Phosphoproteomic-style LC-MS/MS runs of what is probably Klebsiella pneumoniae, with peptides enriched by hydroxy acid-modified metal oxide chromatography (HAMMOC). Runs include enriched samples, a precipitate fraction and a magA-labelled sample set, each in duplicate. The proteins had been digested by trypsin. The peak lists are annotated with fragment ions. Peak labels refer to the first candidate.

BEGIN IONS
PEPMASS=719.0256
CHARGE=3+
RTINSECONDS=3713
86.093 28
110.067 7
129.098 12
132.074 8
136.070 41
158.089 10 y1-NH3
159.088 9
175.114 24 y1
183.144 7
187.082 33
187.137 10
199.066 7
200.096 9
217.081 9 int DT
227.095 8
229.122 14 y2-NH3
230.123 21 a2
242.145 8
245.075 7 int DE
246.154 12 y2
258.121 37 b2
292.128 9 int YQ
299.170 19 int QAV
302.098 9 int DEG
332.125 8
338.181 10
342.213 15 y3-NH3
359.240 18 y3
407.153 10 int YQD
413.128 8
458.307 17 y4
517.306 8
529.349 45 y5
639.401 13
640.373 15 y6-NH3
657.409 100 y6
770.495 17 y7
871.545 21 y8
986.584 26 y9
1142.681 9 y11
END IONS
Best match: AWYQDEGYGVDTIQAVLAR, confident
Modified residues: none | Molecular formula: C97H143N25O31 | Calculated mass: 2154.0382 Da | Precursor mass error: +7.8 ppm | Share of listed intensity explained: 66% | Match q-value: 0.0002 | Observed mass: 2154.055 Da | Order taken from the database: A1-W2, Y3-Y8, G9-V10